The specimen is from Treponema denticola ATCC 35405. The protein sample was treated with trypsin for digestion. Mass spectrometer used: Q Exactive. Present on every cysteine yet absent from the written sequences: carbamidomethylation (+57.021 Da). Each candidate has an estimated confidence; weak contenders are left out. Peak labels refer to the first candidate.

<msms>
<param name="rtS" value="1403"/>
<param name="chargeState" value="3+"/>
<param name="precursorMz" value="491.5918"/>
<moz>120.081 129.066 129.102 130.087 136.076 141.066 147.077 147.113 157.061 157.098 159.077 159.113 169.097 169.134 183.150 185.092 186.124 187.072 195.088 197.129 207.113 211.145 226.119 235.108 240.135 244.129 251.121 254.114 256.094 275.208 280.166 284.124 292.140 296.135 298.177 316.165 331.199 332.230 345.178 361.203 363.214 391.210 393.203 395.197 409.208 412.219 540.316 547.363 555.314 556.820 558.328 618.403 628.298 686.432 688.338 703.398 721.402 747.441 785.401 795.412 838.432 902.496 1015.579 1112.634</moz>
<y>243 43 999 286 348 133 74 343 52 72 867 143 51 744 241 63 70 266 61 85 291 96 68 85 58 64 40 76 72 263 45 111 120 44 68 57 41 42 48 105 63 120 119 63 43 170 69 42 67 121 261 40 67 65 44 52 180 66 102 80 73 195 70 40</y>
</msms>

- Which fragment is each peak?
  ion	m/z
y1	147.113
y2	275.208
y5	558.328
y8	902.496
y9	1015.579
y10	1112.634
y10^2	556.820
b2	187.072
y1-H2O	129.102
y1-NH3	130.087
y5-H2O	540.316
b3-H2O	256.094
a2	159.077
internal SPL-H2O	280.166
internal PAD	284.124
internal SPL	298.177
internal SEK	345.178
internal KPAD	412.219
internal PLSEK	555.314

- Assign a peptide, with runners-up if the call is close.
  DASSPLSEKPADKK [99%]